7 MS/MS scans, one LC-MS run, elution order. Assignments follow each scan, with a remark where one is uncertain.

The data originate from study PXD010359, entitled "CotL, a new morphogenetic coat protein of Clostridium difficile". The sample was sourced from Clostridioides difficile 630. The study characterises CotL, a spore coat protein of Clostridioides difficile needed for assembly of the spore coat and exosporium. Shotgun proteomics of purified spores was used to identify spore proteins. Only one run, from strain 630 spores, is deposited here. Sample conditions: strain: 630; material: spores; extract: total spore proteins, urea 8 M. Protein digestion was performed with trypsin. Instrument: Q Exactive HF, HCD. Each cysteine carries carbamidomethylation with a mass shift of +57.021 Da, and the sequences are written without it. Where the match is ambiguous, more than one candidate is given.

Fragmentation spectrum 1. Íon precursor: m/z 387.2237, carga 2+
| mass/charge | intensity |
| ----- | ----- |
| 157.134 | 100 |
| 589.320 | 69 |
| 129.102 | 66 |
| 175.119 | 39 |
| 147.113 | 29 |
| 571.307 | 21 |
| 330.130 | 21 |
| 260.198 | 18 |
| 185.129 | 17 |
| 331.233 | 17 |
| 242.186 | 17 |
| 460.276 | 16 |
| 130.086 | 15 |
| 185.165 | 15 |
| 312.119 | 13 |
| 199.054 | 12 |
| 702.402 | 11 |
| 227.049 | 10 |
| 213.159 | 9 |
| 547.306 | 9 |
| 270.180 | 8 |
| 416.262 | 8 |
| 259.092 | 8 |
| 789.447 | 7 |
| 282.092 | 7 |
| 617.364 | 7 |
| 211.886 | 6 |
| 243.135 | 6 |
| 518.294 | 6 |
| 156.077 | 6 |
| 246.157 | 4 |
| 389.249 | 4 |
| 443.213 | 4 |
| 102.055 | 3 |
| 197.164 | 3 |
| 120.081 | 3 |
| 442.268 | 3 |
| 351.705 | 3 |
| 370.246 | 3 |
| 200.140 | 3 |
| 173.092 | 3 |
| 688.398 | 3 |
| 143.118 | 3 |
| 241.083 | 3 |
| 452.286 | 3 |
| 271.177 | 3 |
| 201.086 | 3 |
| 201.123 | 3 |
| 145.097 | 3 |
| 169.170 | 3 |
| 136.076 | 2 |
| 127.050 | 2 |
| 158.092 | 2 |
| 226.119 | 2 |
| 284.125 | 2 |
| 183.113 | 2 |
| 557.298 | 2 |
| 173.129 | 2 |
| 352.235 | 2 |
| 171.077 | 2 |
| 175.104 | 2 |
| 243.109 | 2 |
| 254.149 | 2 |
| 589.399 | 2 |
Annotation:
mz,ion
102.055,immonium E
129.102,y1-H2O
130.086,y1-NH3
147.113,y1
173.092,a2
201.086,b2
242.186,y2-H2O
260.198,y2
331.233,y3
351.705,y6++
442.268,y4-H2O
443.213,b4
460.276,y4
702.402,y6
Putative IDs:
#1 AELEAIK | 90%
Modified residues: none
Protein match: ABC-type transport system, multidrug-family ATP-binding protein (CD630_10500, Q18AP8)

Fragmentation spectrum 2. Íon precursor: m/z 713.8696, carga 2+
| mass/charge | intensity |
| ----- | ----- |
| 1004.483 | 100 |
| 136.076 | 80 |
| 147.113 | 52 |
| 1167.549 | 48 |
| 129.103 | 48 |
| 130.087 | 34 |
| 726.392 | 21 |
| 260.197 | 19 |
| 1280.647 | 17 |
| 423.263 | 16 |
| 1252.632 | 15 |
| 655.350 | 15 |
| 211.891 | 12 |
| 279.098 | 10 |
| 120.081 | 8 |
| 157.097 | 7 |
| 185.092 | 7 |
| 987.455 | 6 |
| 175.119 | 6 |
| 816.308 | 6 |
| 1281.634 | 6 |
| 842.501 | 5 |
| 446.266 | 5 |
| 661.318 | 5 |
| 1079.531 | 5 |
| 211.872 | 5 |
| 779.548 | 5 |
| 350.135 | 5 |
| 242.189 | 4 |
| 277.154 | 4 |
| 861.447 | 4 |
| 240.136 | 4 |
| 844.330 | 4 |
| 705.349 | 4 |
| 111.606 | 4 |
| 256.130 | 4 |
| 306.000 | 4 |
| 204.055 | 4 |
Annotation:
mz,ion
129.103,y1-H2O
130.087,y1-NH3
136.076,immonium Y
147.113,y1
242.189,y2-H2O
260.197,y2
277.154,internal YL
279.098,internal YD
350.135,internal AYD
423.263,y3
655.350,b5
705.349,precursor-NH3++
726.392,b6
987.455,b8-NH3
1004.483,b8
1167.549,b9
1252.632,y10-H2O
1280.647,b10
Putative IDs:
#1 RLQEQAYDYLK | 95%
Modified residues: none
Protein match: Transcriptional regulator, GntR family (CD630_28140, Q183Q3)

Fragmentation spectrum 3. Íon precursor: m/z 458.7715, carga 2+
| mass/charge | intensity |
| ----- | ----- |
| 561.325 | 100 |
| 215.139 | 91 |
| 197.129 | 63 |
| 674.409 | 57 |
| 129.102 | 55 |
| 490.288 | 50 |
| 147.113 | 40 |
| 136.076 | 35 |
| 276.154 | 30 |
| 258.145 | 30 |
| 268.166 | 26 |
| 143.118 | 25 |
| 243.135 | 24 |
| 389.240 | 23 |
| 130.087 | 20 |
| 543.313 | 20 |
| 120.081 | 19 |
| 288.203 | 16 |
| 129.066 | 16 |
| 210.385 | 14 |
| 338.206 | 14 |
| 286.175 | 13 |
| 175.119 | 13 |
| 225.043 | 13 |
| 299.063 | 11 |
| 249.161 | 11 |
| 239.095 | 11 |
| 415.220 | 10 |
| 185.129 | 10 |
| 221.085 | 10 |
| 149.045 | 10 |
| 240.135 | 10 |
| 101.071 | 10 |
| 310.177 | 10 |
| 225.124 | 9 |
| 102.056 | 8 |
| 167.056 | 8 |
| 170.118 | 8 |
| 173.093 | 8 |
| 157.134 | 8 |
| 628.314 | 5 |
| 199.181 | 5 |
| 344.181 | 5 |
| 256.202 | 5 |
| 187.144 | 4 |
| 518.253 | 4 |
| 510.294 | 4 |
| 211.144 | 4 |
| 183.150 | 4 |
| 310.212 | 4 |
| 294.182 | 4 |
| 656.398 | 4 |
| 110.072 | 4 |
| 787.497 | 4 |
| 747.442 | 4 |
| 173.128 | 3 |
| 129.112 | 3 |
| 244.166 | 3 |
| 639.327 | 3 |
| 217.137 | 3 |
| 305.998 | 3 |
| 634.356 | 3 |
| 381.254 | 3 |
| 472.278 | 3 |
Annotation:
mz,ion
102.056,a1
129.102,y1-H2O
130.087,y1-NH3
147.113,y1
157.134,internal IA-CO
173.093,internal AT
185.129,internal IA
215.139,a2
225.124,b2-H2O
243.135,b2
258.145,y2-H2O
268.166,internal IAT-H2O
276.154,y2
286.175,internal IAT
338.206,b3-H2O
344.181,internal TLE
389.240,y3
415.220,internal ATLE
472.278,y4-H2O
490.288,y4
510.294,b5-H2O
543.313,y5-H2O
561.325,y5
656.398,y6-H2O
674.409,y6
787.497,y7
Putative IDs:
#1 EIIATLEK | 99%
Modified residues: none
Protein match: DNA polymerase I (polA, Q18AY7)

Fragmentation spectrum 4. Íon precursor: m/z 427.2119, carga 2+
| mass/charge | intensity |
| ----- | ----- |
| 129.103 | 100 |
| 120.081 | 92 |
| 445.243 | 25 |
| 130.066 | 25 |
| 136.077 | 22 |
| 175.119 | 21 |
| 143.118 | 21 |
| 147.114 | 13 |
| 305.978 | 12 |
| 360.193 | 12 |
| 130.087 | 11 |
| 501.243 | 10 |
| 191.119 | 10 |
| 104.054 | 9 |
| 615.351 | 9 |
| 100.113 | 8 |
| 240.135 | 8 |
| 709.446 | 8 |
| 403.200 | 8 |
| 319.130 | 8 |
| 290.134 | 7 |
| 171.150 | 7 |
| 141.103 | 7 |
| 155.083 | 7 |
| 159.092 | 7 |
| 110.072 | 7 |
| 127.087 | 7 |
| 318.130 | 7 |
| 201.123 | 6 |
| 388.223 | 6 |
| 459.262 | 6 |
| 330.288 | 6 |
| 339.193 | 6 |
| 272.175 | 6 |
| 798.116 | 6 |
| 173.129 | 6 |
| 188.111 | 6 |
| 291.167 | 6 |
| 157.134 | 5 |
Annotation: none
Putative IDs: unknown

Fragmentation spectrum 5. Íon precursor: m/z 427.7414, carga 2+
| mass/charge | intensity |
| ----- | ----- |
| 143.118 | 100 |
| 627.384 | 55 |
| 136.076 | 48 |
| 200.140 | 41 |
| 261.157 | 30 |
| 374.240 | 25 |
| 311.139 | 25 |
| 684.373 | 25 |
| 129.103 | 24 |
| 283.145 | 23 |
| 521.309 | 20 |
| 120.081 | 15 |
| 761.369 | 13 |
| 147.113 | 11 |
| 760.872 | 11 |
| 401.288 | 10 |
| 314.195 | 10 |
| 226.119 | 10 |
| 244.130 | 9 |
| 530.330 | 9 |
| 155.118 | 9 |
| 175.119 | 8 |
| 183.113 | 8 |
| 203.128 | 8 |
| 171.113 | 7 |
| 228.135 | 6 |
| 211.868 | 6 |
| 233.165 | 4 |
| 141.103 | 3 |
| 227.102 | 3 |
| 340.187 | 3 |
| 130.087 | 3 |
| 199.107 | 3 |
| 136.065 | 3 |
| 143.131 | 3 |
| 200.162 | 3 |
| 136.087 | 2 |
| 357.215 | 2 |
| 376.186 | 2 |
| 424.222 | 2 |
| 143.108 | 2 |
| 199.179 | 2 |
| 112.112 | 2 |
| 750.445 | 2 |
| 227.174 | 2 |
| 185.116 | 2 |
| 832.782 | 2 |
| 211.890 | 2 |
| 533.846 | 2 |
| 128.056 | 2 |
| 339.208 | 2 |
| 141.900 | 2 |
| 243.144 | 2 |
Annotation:
mz,ion
120.081,immonium F
129.103,y1-H2O
130.087,y1-NH3
136.076,immonium Y
143.118,a2
147.113,y1
171.113,b2
200.140,internal LN-CO
228.135,internal LN
243.144,y2-H2O
244.130,y2-NH3
261.157,y2
283.145,internal YF-CO
311.139,internal YF
357.215,y3-NH3
374.240,y3
424.222,internal IYF
521.309,y4
684.373,y5
Putative IDs:
#1 GIYFLNK | 90%
Modified residues: none
Protein match: CoA enzyme activase (CD630_17500, Q186V6)

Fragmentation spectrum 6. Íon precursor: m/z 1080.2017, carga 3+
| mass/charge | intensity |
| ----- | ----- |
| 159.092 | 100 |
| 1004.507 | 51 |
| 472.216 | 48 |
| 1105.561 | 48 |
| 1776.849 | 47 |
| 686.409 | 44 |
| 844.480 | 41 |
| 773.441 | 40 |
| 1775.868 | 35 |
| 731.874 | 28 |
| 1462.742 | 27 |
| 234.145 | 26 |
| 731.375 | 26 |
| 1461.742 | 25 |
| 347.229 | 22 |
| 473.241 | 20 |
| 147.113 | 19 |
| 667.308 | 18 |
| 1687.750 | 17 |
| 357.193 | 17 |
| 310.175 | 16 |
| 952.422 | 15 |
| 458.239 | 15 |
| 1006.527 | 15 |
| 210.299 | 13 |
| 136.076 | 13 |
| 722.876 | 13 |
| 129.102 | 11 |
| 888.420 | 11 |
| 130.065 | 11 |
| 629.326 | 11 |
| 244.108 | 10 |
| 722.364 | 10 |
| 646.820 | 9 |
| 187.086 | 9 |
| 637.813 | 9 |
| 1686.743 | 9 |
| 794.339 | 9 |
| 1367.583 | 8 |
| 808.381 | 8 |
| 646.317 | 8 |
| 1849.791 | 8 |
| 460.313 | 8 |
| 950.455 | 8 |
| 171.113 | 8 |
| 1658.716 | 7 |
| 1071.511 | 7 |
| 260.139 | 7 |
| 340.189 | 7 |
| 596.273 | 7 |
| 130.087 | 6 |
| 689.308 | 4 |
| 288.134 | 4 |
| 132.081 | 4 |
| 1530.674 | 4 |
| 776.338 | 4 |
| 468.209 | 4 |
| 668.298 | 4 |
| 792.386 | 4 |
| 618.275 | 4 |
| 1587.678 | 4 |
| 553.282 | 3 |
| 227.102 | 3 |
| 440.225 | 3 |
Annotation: none
Putative IDs: unidentified

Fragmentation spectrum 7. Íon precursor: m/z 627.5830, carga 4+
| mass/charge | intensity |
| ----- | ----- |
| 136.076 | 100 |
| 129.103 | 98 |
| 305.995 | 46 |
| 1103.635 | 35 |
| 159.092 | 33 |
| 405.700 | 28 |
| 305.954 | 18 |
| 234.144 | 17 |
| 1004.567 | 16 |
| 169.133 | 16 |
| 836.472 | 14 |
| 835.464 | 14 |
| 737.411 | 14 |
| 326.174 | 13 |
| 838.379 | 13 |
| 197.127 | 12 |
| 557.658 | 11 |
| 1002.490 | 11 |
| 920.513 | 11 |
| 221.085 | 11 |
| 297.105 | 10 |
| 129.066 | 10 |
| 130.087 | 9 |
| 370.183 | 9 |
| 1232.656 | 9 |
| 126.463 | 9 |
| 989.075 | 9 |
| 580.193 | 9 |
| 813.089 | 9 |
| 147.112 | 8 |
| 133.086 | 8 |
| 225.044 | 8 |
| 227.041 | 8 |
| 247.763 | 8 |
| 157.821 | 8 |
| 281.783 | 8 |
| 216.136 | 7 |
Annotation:
mz,ion
129.066,b2
129.103,y1-H2O
130.087,y1-NH3
147.112,y1
159.092,y3-H2O++
216.136,y2-H2O
234.144,y2
737.411,y13++
835.464,y15++
838.379,b8
920.513,y17++
1004.567,y9
1103.635,y10
Putative IDs:
#1 AGWDTHGLPVEIQVEKELGLTSK | 90%
Modified residues: none
Protein match: Isoleucine--tRNA ligase (ileS, Q182V2)